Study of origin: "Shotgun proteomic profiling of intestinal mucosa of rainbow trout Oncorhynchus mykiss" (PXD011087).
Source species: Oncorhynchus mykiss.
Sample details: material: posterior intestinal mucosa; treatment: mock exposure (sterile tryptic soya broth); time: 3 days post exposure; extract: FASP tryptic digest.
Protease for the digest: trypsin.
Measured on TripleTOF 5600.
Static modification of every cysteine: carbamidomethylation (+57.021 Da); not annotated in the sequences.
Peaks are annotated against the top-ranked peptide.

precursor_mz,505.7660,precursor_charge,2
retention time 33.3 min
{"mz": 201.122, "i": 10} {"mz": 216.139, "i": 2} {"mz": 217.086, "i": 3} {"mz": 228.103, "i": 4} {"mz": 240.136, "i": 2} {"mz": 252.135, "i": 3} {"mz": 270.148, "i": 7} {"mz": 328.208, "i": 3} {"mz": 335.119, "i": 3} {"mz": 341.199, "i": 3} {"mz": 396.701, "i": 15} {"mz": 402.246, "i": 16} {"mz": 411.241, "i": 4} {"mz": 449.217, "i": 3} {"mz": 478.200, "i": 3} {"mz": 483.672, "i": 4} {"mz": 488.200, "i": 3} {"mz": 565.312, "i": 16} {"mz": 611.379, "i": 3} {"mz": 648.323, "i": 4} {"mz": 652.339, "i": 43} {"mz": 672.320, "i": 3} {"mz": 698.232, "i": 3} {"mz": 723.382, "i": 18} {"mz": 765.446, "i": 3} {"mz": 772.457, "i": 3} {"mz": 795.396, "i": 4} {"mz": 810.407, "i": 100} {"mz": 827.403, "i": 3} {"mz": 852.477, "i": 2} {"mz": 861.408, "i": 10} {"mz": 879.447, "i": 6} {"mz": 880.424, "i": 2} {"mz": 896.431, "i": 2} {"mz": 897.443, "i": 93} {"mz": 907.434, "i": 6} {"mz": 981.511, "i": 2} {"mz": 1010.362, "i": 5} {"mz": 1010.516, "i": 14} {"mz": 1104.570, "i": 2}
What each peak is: 402.246: y4 | 565.312: y5 | 652.339: y6 | 723.382: y7 | 810.407: y8 | 897.443: y9 | 449.217: y9++ | 201.122: b2 | 396.701: y8-H2O++ | 879.447: y9-H2O | 880.424: y9-NH3 | 270.148: b3-H2O
Potential peptides:
1. ISSASYGGLR (confidence 0.99)
Mods: none
Chemical formula: C43H71N13O15
Precursor error: -1.8 ppm
Intensity explained: 76%
Cleavages seen: 6 of 9
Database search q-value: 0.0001
Order not fixed by the main ion series: G7-R10